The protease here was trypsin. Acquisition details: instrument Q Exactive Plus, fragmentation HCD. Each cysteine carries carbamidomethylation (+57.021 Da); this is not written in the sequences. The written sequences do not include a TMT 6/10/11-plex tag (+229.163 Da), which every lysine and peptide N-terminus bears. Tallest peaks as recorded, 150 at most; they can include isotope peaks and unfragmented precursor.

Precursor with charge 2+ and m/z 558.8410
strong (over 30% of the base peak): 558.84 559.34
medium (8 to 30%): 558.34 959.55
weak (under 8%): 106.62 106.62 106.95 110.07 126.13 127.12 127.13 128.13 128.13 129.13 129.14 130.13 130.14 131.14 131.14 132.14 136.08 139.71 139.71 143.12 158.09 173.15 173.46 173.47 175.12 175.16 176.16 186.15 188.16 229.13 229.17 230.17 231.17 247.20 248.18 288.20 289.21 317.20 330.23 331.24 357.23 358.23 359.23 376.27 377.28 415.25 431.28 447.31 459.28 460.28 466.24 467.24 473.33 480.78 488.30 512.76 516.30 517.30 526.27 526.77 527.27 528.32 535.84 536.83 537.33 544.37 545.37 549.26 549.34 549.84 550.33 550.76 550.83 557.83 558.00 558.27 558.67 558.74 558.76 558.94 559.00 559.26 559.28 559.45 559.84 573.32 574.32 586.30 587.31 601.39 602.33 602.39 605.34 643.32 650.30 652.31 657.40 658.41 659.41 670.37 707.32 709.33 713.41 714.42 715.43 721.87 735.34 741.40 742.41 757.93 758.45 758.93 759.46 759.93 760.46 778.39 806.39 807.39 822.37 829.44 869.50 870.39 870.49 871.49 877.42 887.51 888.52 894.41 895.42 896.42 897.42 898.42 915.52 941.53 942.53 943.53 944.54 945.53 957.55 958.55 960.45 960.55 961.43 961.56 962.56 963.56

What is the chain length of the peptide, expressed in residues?
The peptide is 7 residues long.

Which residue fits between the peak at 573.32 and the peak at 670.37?
The step is 97.05; proline (P) has residue mass 97.05 and matches it.

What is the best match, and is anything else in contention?
QTGGPAK
Probability: 99%

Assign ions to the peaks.
reporter	126.13
reporter	127.12
reporter	127.13
reporter	128.13
reporter	128.13
reporter	129.13
reporter	129.14
reporter	130.13
reporter	130.14
reporter	131.14
reporter	131.14
reporter 13C	132.14
whole tag	230.17
whole tag 13C	231.17
a1	330.23
a1 13C	331.24
b1	358.23
b1 13C	359.23
y1	376.27
y1 13C	377.28
a2	431.28
y2	447.31
b2	459.28
b2 13C	460.28
a3	488.30
b3	516.30
b3 13C	517.30
y3	544.37
y3 13C	545.37
precursor-H2O++	549.84
precursor-NH3++	550.33
precursor-NH3++ 13C	550.83
precursor++	558.84
b4	573.32
b4 13C	574.32
y4	601.39
y4 13C	602.39
y5	658.41
y5 13C	659.41
b5	670.37
a6	713.41
a6 13C	714.42
a6 13C2	715.43
b6	741.40
b6 13C	742.41
y6	759.46
y6 13C	760.46

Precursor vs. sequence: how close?
The calculated value is m/z 558.8425, and the resulting error is -2.7 ppm.

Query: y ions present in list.
y1, y2, y3, y4, y5 and y6.